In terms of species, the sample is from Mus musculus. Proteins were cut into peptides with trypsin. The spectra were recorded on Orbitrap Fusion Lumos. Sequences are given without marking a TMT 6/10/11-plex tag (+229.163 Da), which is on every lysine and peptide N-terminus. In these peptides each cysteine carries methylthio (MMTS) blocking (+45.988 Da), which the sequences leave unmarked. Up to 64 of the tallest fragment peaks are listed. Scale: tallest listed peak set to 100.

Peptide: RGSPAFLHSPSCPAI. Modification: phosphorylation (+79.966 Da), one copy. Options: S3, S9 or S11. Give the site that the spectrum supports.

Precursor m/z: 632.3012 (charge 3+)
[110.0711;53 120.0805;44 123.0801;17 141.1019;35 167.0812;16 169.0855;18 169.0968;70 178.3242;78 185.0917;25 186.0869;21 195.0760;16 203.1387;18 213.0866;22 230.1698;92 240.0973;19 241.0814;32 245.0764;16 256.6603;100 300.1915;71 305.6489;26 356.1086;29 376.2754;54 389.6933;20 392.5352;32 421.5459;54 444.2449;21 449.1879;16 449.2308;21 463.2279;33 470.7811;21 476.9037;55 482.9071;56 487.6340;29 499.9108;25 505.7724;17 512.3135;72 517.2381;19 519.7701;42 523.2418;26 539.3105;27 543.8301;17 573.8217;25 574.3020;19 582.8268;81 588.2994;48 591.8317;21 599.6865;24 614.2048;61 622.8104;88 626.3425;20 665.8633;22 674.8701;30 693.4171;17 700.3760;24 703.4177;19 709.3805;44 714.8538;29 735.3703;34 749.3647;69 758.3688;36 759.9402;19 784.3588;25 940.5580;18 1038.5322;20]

Modification site S3, peptide RGS(+79.97)PAFLHSPSCPAI. Compatible with b6^2+ at 463.2279, b7^2+ at 519.7701 and b8^2+ at 588.2994: S3. Not compatible: S9. It is S3, and not S11, that fits b6^2+ at 463.2279, b7^2+ at 519.7701 and b8^2+ at 588.2994.

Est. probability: 0.99
Fragment annotation: 256.6603 [b3-H3PO4^2+], 230.1698 [cleaved tag], 622.8104 [b9-H2O^2+], 582.8268 [b9-H3PO4^2+], 512.3135 [b3-H3PO4], 300.1915 [y3], 169.0968 [int. PA], 749.3647 [b12-H3PO4^2+], 110.0711 [Imm-H], 588.2994 [b8^2+], 120.0805 [Imm-F], 519.7701 [b7^2+], 141.1019 [int. PA-CO], 463.2279 [b6^2+], 674.8701 [b11-H3PO4^2+], 714.8538 [b11-H2O^2+], 539.3105 [b8-H3PO4^2+], 305.6489 [b3^2+], 185.0917 [int. SP], 470.7811 [b7-H3PO4^2+], 389.6933 [b5^2+], 1038.5322 [b7], 940.5580 [b7-H3PO4], 203.1387 [y2], 449.1879 [y4], 167.0812 [int. SP-H2O]